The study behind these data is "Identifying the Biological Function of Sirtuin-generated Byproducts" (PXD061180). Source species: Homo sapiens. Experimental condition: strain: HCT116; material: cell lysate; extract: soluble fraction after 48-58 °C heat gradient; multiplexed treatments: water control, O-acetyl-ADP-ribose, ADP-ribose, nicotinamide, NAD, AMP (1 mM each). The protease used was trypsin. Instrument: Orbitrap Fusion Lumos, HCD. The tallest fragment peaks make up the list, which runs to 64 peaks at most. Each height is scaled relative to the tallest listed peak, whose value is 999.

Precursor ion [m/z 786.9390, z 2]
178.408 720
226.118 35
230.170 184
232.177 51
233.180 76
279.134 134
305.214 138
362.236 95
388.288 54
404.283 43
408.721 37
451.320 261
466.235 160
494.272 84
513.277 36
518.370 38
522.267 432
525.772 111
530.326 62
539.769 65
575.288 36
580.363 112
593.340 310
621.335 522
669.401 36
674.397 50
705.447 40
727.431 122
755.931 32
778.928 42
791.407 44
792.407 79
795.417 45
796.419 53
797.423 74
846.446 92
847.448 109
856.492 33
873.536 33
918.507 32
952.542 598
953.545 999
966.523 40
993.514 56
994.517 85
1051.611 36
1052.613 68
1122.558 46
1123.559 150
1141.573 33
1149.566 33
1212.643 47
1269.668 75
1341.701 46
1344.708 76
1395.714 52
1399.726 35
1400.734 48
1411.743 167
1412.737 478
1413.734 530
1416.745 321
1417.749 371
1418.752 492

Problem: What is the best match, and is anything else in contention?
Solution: (tmtpro)-GC(cam)VPQFEK(tmtpro) 0.99

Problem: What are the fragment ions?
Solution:
451.32  y1
580.36  y2
727.43  y3
952.54  y5
1051.61  y6
362.24  b1
522.27  b2
621.34  b3
846.45  b5
993.51  b6
1122.56  b7
494.27  a2
593.34  a3
305.21  tag ion

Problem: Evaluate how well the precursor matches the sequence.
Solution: We calculate m/z 786.9386, so the error is +0.5 ppm.

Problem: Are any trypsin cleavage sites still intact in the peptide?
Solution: None were missed.